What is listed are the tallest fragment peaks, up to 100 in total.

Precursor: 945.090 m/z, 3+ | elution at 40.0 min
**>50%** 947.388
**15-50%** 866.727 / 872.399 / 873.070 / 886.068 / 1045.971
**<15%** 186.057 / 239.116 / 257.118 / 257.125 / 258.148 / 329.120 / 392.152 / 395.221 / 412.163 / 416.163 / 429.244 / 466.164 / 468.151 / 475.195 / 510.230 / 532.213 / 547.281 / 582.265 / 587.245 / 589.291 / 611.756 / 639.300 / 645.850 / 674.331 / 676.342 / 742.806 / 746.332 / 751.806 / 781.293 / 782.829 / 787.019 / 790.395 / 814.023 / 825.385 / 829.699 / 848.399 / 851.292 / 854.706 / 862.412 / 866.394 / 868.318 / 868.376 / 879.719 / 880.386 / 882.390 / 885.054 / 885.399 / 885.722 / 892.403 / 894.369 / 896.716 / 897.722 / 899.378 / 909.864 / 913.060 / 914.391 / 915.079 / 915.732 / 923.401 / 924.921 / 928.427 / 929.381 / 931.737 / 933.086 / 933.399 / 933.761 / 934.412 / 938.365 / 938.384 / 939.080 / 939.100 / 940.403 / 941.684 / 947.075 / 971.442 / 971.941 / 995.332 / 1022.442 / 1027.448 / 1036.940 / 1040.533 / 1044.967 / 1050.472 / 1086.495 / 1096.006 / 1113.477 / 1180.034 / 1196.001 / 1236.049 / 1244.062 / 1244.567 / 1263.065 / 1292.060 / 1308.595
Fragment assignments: 676.342 = y(5); 790.395 = y(6); 1040.533 = y(8); 971.442 = y(16) 2+; 1044.967 = y(17) 2+; 1180.034 = y(20) 2+; 1244.062 = y(21) 2+; 872.399 = y(22) 3+; 475.195 = b(3); 532.213 = b(4); 892.403 = b(7); 1022.442 = b(17) 2+; 258.148 = y(2)-NH3; 547.281 = y(9)-H2O 2+; 746.332 = y(12)-NH3 2+; 329.120 = b(2)-H2O; 939.080 = p-H2O 3+; 971.941 = y(16) 2+ 13C; 1244.567 = y(21) 2+ 13C
Proposed sequence: W[+31.9898]QQGNVFSC[+57.0215]SVMHEALHNHYTQK (weak, 40%)
Observed mass: 2832.248 Da

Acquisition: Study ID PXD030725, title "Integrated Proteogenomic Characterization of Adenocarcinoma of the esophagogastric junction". The sample analysed here came from Homo sapiens. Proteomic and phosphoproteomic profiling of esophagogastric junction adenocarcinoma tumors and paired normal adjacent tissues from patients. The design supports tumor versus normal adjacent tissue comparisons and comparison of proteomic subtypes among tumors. Sample conditions: material: esophagogastric junction tissue. Protease used: trypsin. The peptides were measured on autoflex.